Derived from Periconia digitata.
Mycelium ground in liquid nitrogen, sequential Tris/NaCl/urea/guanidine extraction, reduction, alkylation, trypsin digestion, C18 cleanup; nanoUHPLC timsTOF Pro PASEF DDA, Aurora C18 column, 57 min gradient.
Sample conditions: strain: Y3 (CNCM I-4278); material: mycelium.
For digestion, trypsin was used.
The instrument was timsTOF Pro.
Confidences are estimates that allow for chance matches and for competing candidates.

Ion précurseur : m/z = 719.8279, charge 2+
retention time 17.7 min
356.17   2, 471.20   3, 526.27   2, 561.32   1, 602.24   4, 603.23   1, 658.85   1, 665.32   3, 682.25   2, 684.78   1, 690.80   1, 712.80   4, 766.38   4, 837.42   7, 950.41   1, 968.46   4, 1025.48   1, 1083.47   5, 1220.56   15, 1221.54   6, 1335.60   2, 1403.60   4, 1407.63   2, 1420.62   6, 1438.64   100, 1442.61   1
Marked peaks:
665.32  y6+
766.38  y7+
837.42  y8+
968.46  y9+
1083.47  y10+
1220.56  y11+
356.17  b3+
471.20  b4+
602.24  b5+
1438.64  p+
Likeliest peptide: AFHDMATGNAFTR
Estimated confidence: very strong, 99%
Cleavages seen: 6 of 12
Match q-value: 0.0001
From protein: Uncharacterized protein (PDIGIT_LOCUS7240, A0A9W4UDH1)
Protein positions: 72-84
Organism: Periconia digitata
Peptide ends: one end was not made by the enzyme